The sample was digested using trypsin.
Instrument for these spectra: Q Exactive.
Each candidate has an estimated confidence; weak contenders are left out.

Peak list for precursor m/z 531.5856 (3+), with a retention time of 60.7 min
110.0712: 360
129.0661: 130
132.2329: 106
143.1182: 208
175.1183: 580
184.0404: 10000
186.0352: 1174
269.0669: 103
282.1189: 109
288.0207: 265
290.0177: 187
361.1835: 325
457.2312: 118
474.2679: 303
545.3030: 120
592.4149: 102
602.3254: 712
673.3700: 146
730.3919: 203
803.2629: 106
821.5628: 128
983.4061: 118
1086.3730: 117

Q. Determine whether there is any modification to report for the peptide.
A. No.

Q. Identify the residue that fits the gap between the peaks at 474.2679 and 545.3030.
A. Difference 71.0351, in line with alanine (A) (residue mass 71.0371).

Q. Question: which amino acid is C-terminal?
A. R = arginine.

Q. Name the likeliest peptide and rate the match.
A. SGHTHDLDGAGALADR (prob. 0.99)

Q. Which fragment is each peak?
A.
175.1183  y1
361.1835  y3
474.2679  y4
545.3030  y5
602.3254  y6
673.3700  y7
730.3919  y8
282.1189  b3
110.0712  immonium H

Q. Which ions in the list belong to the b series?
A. b3.

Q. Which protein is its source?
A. Small ribosomal subunit protein bS18c (CHLRE_09g388282v5, A0A2K3DDW6), residues 114 to 129.

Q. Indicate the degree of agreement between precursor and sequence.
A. Using the theoretical m/z of 531.5852, one obtains an error of +0.7 ppm.